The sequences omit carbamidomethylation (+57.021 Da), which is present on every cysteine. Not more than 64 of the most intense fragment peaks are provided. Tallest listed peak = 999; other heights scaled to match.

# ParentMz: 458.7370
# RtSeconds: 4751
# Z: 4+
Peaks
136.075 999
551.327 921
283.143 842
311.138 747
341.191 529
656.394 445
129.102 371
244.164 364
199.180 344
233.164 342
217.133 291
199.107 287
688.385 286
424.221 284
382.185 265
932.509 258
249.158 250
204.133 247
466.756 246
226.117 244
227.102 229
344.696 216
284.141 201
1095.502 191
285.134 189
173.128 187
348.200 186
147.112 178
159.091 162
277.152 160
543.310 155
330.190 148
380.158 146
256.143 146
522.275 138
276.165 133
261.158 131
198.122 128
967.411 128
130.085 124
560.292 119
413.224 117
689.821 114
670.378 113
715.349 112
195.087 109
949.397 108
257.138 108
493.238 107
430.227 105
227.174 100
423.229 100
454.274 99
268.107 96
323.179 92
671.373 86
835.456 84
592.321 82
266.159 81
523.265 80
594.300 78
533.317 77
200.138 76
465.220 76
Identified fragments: {"129.102": "y(1)-H2O+", "130.085": "y(1)-NH3+", "136.075": "imm Y", "147.112": "y(1)+", "195.087": "internal HG", "199.107": "internal PE-CO", "204.133": "y(2)+", "227.102": "internal PE", "249.158": "internal YL-CO", "257.138": "internal FH-CO", "276.165": "y(5)++", "277.152": "internal YL", "283.143": "a(2)+", "285.134": "internal FH", "311.138": "b(2)+", "323.179": "y(3)-H2O+", "341.191": "y(3)+", "344.696": "y(6)++", "348.200": "internal HPI", "382.185": "internal PFH", "424.221": "b(3)+", "454.274": "y(4)+", "466.756": "y(8)++", "522.275": "y(9)-H2O++", "551.327": "y(5)+", "592.321": "internal PFHPI", "688.385": "y(6)+", "689.821": "b(11)++", "835.456": "y(7)+", "932.509": "y(8)+"}
Sequence: FYLYSPEPFHPIHGK
Chance of being right: 99%
Modified residues: none
Chemical formula: C91H122N20O21
Monoisotopic mass: 1830.9093 Da
Intensity explained: 62%
Bonds covered: 10 of 14
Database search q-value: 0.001
Protein: Acetyl-CoA hydrolase/transferase N-terminal domain-containing protein (MEDL_43180, A0A8S3T9Y1)
Organism: Mytilus edulis
Measured neutral mass: 1830.919 Da
Termini: one end was not made by the enzyme

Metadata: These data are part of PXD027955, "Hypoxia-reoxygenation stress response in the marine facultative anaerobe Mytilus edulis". Species: Mytilus edulis. Recorded for this sample: material: digestive gland mitochondria; extract: phosphoprotein enrichment; treatment: normoxic control. Proteins were cut into peptides with trypsin. The mass spectrometer was Q Exactive.